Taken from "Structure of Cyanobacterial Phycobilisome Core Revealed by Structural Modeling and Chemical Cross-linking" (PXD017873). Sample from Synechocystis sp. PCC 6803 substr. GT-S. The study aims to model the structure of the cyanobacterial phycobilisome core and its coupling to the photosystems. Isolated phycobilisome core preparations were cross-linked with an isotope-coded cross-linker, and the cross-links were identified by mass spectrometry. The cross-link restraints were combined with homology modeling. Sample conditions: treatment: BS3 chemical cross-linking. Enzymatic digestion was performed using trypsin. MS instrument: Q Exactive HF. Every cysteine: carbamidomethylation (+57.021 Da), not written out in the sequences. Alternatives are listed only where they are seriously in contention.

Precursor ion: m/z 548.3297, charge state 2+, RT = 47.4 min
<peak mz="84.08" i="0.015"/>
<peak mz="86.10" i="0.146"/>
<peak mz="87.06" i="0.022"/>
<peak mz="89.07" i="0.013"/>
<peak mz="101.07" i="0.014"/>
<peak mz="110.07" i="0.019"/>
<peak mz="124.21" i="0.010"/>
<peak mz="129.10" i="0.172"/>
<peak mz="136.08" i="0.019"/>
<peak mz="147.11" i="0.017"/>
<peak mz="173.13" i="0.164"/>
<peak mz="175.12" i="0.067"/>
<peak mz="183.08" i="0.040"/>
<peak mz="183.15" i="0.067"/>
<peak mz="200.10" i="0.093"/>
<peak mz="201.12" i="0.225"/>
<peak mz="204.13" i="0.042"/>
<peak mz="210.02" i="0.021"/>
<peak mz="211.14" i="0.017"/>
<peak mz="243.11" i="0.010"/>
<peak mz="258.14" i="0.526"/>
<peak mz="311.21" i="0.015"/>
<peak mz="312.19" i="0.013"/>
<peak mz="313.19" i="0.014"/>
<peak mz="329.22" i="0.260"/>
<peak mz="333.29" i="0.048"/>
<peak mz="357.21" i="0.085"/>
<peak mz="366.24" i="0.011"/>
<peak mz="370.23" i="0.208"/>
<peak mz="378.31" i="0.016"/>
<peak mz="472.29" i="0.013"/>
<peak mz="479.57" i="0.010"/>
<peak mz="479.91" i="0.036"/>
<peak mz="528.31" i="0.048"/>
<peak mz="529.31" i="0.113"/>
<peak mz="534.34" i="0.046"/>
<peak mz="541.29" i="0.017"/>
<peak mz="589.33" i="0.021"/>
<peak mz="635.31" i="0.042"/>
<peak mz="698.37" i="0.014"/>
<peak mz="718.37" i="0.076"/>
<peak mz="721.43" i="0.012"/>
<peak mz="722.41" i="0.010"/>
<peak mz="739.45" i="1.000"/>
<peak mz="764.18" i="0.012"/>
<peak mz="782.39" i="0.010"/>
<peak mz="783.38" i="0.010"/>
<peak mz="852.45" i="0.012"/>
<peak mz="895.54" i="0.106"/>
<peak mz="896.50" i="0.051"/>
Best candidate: SLGVPIGPTVR, 0.99
Formula: C49H86N14O14
Theoretical neutral mass: 1094.6448 Da
Precursor error: +0.0 ppm
Bond coverage: 7 of 10
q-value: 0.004
Organism: Synechocystis sp.
Observed mass: 1094.645 Da
Peptide ends: one end was not made by the enzyme
Order not fixed by the main ion series: S1-L2, P5-I6, T9-V10
Ions assigned:
<peak mz="84.08" i="0.015"/> = ?
<peak mz="86.10" i="0.146"/> = L/I immonium
<peak mz="87.06" i="0.022"/> = ?
<peak mz="89.07" i="0.013"/> = ?
<peak mz="101.07" i="0.014"/> = ?
<peak mz="110.07" i="0.019"/> = ?
<peak mz="124.21" i="0.010"/> = ?
<peak mz="129.10" i="0.172"/> = ?
<peak mz="136.08" i="0.019"/> = ?
<peak mz="147.11" i="0.017"/> = ?
<peak mz="173.13" i="0.164"/> = a2
<peak mz="175.12" i="0.067"/> = y1
<peak mz="183.08" i="0.040"/> = ?
<peak mz="183.15" i="0.067"/> = int(PI-CO)
<peak mz="200.10" i="0.093"/> = ?
<peak mz="201.12" i="0.225"/> = b2
<peak mz="204.13" i="0.042"/> = ?
<peak mz="210.02" i="0.021"/> = ?
<peak mz="211.14" i="0.017"/> = int(PI)
<peak mz="243.11" i="0.010"/> = ?
<peak mz="258.14" i="0.526"/> = b3
<peak mz="311.21" i="0.015"/> = ?
<peak mz="312.19" i="0.013"/> = ?
<peak mz="313.19" i="0.014"/> = y6-NH3^2
<peak mz="329.22" i="0.260"/> = a4
<peak mz="333.29" i="0.048"/> = ?
<peak mz="357.21" i="0.085"/> = b4
<peak mz="366.24" i="0.011"/> = ?
<peak mz="370.23" i="0.208"/> = y7^2
<peak mz="378.31" i="0.016"/> = ?
<peak mz="472.29" i="0.013"/> = y4
<peak mz="479.57" i="0.010"/> = ?
<peak mz="479.91" i="0.036"/> = ?
<peak mz="528.31" i="0.048"/> = ?
<peak mz="529.31" i="0.113"/> = y5
<peak mz="534.34" i="0.046"/> = ?
<peak mz="541.29" i="0.017"/> = ?
<peak mz="589.33" i="0.021"/> = ?
<peak mz="635.31" i="0.042"/> = ?
<peak mz="698.37" i="0.014"/> = ?
<peak mz="718.37" i="0.076"/> = ?
<peak mz="721.43" i="0.012"/> = b8
<peak mz="722.41" i="0.010"/> = y7-NH3
<peak mz="739.45" i="1.000"/> = y7
<peak mz="764.18" i="0.012"/> = ?
<peak mz="782.39" i="0.010"/> = ?
<peak mz="783.38" i="0.010"/> = ?
<peak mz="852.45" i="0.012"/> = ?
<peak mz="895.54" i="0.106"/> = y9
<peak mz="896.50" i="0.051"/> = ?